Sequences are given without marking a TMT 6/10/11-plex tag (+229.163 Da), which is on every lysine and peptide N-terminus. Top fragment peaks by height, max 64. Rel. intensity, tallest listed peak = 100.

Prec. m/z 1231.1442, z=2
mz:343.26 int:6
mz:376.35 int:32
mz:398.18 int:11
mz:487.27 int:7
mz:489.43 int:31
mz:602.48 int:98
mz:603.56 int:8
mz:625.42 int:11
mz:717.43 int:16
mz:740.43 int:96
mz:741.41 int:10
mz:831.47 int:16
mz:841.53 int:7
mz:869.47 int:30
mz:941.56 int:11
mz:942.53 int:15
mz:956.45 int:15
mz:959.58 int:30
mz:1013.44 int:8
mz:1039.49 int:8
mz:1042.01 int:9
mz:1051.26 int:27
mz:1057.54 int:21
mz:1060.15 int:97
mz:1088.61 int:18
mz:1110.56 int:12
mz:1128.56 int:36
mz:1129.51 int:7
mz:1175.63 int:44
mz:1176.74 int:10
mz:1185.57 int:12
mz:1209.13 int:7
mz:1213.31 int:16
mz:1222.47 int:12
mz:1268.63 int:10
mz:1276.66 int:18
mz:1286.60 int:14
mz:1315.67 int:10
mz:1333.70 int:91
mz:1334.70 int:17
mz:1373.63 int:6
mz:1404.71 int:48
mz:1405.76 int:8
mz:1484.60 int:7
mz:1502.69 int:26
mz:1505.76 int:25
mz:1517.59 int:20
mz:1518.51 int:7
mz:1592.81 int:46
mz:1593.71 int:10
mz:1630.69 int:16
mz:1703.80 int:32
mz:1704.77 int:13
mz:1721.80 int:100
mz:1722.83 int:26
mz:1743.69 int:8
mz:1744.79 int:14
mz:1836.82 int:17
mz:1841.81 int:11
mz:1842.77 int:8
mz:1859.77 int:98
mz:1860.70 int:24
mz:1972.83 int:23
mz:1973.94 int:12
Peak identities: 376.35 (y1 +K); 489.43 (y2 +L); 602.48 (y3 +I); 717.43 (y4 +D); 831.47 (y5 +N); 959.58 (y6 +Q); 1088.61 (y7 +E); 1175.63 (y8 +S); 1276.66 (y9 +T); 1333.70 (y10 +G); 1404.71 (y11 +A); 1505.76 (y12 +T); 1592.81 (y13 +S); 1721.80 (y14 +E); 1836.82 (y15 +D); 1060.15 (y18++ +PGQ); 343.26 (b1 +L); 625.42 (b4 +PGQ); 740.43 (b5 +D); 869.47 (b6 +E); 956.45 (b7 +S); 1057.54 (b8 +T); 1128.56 (b9 +A); 1185.57 (b10 +G); 1286.60 (b11 +T); 1373.63 (b12 +S); 1502.69 (b13 +E); 1630.69 (b14 +Q); 1744.79 (b15 +N); 1859.77 (b16 +D); 1972.83 (b17 +I); 941.56 (y6-H2O); 942.53 (y6-NH3); 1315.67 (y10-H2O); 1039.49 (b8-H2O); 1110.56 (b9-H2O); 1268.63 (b11-H2O); 1484.60 (b13-H2O); 1841.81 (b16-H2O); 841.53 (a6); 603.56 (y3 M+1); 741.41 (b5 M+1); 1129.51 (b9 M+1); 1176.74 (y8 M+1); 1334.70 (y10 M+1); 1405.76 (y11 M+1); 1593.71 (y13 M+1); 1722.83 (y14 M+1); 1860.70 (b16 M+1); 1973.94 (b17 M+1)
Match: LPGQDESTAGTSEQNDILK
Confidence: 99%
Alternative assignments: none in contention
Modifications: only the fixed ones
Calculated mass: 2460.2750 Da
Error: -0.5 ppm
Backbone bonds with an ion: 16 of 18
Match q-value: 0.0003
Protein: Protein PRRC2C (PRRC2C, Q9Y520)
Protein positions: 197-215
Organism: Homo sapiens
Order not fixed by the main ion series: P2-Q4

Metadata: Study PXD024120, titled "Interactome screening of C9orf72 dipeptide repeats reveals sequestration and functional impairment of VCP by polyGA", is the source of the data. The sample derives from Homo sapiens. Conditions of this sample: strain: HEK293T; material: cells; extract: streptavidin pull-down of biotinylated proteins; mixed conditions: BioID2 alone, BioID2-polyGP, -polyGA, -polyPA, -polyGR, -polyPR, pools. The proteins had been digested by trypsin. Instrument and fragmentation method: Orbitrap Fusion Lumos, CID. Fragment tolerance: 0.5 m/z.